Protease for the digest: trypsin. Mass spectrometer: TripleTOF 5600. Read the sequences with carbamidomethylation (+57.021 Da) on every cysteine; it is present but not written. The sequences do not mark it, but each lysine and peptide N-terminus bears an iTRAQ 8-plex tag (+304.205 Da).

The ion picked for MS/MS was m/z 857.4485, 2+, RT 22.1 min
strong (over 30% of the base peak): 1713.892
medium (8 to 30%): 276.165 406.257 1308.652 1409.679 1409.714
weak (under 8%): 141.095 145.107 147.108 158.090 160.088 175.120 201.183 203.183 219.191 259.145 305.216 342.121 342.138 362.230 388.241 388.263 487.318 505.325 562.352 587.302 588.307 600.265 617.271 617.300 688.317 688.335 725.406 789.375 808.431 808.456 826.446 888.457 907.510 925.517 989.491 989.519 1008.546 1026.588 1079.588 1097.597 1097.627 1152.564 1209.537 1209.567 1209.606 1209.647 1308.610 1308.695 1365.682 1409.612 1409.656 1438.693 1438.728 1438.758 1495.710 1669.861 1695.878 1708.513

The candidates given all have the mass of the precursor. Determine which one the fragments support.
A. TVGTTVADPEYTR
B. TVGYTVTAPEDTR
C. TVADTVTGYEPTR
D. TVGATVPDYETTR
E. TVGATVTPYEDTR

B, which is TVGYTVTAPEDTR. Looking at matched b and y ions, we get 9 for A, 19 for B, 7 for C, 9 for D and 9 for E.

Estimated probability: 0.99
Assignments:
y1: 175.120
y2: 276.165
y5: 617.300
y6: 688.335
y7: 789.375
y8: 888.457
y9: 989.491
y10: 1152.564
y11: 1209.567
y12: 1308.652
b1: 406.257
b2: 505.325
b3: 562.352
b4: 725.406
b5: 826.446
b6: 925.517
b7: 1026.588
b8: 1097.627
b11: 1438.728
y1-NH3: 158.090
y2-NH3: 259.145
y5-NH3: 600.265
b2-H2O: 487.318
b5-H2O: 808.456
b6-H2O: 907.510
b8-H2O: 1079.588
parent: 1713.892